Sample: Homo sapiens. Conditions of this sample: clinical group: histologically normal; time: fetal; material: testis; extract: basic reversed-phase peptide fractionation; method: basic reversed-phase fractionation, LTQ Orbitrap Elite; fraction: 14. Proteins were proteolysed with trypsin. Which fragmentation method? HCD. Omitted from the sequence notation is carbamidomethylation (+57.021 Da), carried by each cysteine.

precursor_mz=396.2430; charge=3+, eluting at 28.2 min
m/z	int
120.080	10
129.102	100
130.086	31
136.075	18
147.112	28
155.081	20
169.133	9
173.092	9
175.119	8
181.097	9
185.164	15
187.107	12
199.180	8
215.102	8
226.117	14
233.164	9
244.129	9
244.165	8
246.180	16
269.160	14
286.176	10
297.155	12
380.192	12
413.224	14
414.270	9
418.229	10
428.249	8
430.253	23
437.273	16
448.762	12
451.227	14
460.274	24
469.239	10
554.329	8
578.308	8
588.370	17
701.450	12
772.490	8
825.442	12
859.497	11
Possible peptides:
- (+43.01)-KAATALKDVVK (99%)
PTMs: carbamylation on the N-terminus
Calculated monoisotopic mass: 1185.7081 Da
Precursor error: -0.8 ppm
Protein match: Protein disulfide-isomerase A6 (PDIA6, Q15084)
Precursor neutral mass: 1185.707 Da
Fragment matches: 129.102: y1-H2O; 130.086: y1-NH3; 147.112: y1; 226.117: b2-NH3; 244.129: internal-AAT; 246.180: y2; 286.176: y5-NH3++; 297.155: b3-NH3; 413.224: b8-NH3++; 414.270: internal-TALK; 428.249: internal-ALKD; 437.273: y8++; 460.274: y4; 469.239: b5-NH3; 588.370: y5; 701.450: y6; 772.490: y7; 825.442: b8-NH3